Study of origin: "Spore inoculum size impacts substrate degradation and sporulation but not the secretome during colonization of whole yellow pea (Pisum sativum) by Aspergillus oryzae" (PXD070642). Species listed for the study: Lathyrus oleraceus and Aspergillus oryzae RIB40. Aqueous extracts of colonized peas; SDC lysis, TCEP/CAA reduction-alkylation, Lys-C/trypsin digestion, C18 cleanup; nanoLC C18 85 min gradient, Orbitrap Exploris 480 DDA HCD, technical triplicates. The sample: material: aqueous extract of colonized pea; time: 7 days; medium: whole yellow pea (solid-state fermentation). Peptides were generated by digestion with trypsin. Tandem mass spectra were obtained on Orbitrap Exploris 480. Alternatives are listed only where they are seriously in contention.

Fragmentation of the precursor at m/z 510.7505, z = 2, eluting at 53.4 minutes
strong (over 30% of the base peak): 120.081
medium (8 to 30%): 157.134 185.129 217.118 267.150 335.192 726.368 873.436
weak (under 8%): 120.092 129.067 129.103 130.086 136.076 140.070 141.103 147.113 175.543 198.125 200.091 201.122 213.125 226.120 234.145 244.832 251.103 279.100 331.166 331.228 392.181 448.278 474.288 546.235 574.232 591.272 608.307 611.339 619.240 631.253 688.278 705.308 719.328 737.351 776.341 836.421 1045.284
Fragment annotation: y1 at 147.11 | y2 at 234.15 | y3 at 335.19 | y4 at 448.28 | y5 at 611.34 | y6 at 726.37 | y7 at 873.44 | y1-H2O at 129.10 | y1-NH3 at 130.09 | y2-NH3 at 217.12 | a2 at 267.15 | int(DY-CO) at 251.10 | int(DY) at 279.10 | int(DYI) at 392.18 | imm(F) at 120.08 | imm(Y) at 136.08
Top hit: FFDYITSK
Est. probability: 0.90
Other possibilities: none in contention
Theoretical neutral mass: 1019.4964 Da
Precursor mass error: -9.7 ppm
Matched intensity: 64%
Cleavages seen: 7 of 7
Neutral mass: 1019.486 Da